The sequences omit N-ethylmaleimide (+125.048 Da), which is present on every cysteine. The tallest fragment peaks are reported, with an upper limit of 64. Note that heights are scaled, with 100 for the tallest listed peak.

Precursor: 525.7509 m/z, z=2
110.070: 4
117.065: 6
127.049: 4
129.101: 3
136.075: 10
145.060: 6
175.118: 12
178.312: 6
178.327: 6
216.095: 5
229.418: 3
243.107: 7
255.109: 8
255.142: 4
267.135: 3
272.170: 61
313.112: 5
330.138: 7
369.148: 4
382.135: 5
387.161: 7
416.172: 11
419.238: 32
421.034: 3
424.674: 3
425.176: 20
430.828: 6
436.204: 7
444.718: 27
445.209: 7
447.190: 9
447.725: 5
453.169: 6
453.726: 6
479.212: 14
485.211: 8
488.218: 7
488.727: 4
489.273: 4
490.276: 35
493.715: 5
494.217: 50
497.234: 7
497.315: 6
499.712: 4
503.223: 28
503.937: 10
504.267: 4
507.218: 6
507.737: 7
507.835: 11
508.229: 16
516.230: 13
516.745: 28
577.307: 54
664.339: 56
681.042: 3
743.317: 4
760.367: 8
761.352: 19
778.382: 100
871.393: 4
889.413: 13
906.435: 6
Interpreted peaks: 175.118 (y(1)+ +R), 272.170 (y(2)+ +P), 419.238 (y(3)+ +F), 490.276 (y(4)+ +A), 577.307 (y(5)+ +S), 664.339 (y(6)+ +S), 778.382 (y(7)+ +N), 906.435 (y(8)+ +Q), 453.726 (y(8)++), 497.234 (y(9)++ +S), 145.060 (b(2)+ +GS), 387.161 (b(4)+ +QN), 255.142 (y(2)-NH3+), 760.367 (y(7)-H2O+), 761.352 (y(7)-NH3+), 889.413 (y(8)-NH3+), 444.718 (y(8)-H2O++), 445.209 (y(8)-NH3++), 488.727 (y(9)-NH3++), 127.049 (b(2)-H2O+), 255.109 (b(3)-H2O+), 369.148 (b(4)-H2O+), 117.065 (a(2)+), 516.745 (precursor-H2O++), 216.095 (SQ internal), 243.107 (QN internal), 330.138 (SQN internal)
Putative peptide: GSQNSSAFPR
Confidence: 99%
Modified residues: none
Share of listed intensity explained: 63%
Backbone bonds with an ion: 9 of 9
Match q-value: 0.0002
Precursor neutral mass: 1049.487 Da

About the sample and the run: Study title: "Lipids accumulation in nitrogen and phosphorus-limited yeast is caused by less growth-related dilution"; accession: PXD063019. Organisms in this study: Yarrowia lipolytica and Rhodotorula toruloides. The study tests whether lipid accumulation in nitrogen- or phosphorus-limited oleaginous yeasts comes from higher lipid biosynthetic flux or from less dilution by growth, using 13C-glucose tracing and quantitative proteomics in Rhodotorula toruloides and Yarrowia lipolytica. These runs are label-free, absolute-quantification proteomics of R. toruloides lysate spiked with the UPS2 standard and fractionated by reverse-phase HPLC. Sample details: strain: IFO0880; material: cells; method: label-free data-dependent acquisition, Orbitrap Fusion Lumos. Protease for the digest: trypsin. Peptide fragmentation: HCD.